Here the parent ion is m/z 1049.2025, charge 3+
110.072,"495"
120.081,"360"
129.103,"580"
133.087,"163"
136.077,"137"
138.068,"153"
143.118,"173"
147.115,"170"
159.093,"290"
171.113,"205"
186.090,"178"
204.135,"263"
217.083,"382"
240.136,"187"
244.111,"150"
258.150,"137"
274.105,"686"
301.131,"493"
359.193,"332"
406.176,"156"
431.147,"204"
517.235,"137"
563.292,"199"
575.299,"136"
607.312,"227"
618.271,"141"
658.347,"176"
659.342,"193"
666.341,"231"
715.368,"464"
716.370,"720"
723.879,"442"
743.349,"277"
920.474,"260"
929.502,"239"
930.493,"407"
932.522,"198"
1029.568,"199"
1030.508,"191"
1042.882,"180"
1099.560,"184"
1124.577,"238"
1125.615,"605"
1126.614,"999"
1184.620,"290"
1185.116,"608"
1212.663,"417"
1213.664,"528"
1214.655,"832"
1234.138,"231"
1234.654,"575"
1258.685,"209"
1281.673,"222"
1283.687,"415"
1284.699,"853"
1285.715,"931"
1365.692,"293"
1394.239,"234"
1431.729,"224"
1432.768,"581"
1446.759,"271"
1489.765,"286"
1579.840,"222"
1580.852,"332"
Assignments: y_1 +K at 147.115; y_5 at 666.341; y_12 at 1446.759; y_12^2+ at 723.879; b_2 +HY at 301.131; b_6 at 743.349; b_9 +KEV at 1099.560; y_1-18 at 129.103; y_12-17^2+ at 715.368; imm H at 110.072; imm F at 120.081; imm Y at 136.077
Top hit: HYVDEVKEVIQIMDPEQEIALKEFDK
Certainty: weak, 60%
Alternatives: -
Measured neutral mass: 3144.586 Da

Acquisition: This sample is of Saccharomyces cerevisiae origin. Experimental condition: material: mitochondria; genotype: fmp40 deletion; method: Orbitrap Exploris 480, DDA positive mode. Protease for the digest: trypsin. MS2 fragmentation method: HCD.